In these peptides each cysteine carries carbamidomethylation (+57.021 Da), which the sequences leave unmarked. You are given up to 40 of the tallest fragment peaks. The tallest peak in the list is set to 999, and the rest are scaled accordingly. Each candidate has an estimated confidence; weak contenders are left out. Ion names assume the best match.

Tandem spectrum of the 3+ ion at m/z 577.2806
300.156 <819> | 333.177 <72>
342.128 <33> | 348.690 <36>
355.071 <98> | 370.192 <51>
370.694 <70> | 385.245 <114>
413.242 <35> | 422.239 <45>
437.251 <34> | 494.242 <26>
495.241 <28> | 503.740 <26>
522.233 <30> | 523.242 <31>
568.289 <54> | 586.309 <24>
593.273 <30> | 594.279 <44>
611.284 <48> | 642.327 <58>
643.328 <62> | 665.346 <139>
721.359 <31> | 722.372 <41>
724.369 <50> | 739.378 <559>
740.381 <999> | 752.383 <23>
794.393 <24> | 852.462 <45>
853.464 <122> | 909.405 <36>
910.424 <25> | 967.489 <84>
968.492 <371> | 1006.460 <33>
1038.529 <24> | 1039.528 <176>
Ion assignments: y5^2 333.177; y3 437.251; y8^2 503.740; y4 568.289; b5-18 593.273; b5 611.284; y5 665.346; b6 724.369; y6 794.393; y7 909.405; y8 1006.460
Best candidate: YGKDFLPDEPMVYR (very likely, 90%)
Mods: none
Formula: C80H116N18O23S
Calculated mass: 1728.8181 Da
Matched intensity: 12%
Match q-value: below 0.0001
Source protein: DNA topoisomerase 1 (topA, Q1D812)
Protein's organism: Myxococcus xanthus
Order taken from the database: Y1-F5, V12-R14

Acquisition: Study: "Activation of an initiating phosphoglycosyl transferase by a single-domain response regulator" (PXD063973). The sample comes from Myxococcus xanthus DK 1622. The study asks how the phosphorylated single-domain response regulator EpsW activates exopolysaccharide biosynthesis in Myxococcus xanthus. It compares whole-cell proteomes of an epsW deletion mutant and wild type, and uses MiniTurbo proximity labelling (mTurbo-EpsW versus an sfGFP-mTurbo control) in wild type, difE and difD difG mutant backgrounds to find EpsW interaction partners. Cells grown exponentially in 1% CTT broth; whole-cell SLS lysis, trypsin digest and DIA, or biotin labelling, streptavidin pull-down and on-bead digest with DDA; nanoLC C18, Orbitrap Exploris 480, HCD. Recorded for this sample: strain: DK1622 background; material: cells. Protein digestion was performed with trypsin. The spectra come from Orbitrap Exploris 480, and fragmentation was by HCD.